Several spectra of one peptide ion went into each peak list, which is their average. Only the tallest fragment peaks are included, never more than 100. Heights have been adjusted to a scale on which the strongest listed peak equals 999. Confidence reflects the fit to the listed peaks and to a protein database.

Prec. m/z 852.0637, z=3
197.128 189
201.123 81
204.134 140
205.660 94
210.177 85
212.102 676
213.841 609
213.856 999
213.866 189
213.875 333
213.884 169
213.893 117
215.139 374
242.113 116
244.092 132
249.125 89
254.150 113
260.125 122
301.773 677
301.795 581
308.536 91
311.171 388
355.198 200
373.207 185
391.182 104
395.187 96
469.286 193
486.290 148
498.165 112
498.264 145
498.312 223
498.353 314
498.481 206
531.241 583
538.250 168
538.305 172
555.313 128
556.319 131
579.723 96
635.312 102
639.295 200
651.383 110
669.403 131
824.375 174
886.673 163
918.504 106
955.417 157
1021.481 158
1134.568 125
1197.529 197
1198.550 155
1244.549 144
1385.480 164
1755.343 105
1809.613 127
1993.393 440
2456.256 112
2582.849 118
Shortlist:
#1 LPFNNGQETNELELMNATFDEK [0.90]
Share of listed intensity explained: 8% | Taxon: Escherichia coli | Order not shown by the fragments: L1-E11, L12-L14, N16-A17, D20-K22
Fragment annotation: 391.182 is y(3) +DEK; 538.250 is y(4) +F; 639.295 is y(5) +T; 824.375 is y(7) +NA; 955.417 is y(8) +M; 1244.549 is b(11)

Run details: The sample material stems from Escherichia coli. Ion dissociation was performed by HCD.